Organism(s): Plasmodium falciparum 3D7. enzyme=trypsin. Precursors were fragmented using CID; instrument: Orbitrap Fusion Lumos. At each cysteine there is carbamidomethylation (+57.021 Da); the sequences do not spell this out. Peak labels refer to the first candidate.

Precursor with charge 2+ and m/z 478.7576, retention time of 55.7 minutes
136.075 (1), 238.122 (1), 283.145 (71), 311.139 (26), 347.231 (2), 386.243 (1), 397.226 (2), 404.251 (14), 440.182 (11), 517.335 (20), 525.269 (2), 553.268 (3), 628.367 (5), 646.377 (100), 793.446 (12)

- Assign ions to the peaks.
  347.231 = y3 +SLK, 404.251 = y4 +G, 517.335 = y5 +I, 646.377 = y6 +E, 793.446 = y7 +F, 397.226 = y7++, 311.139 = b2 +YF, 440.182 = b3 +E, 553.268 = b4 +I, 386.243 = y4-H2O, 628.367 = y6-H2O, 283.145 = a2, 525.269 = a4, 136.075 = imm Y

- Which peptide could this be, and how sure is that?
  1) YFEIGSLK (prob. 99%)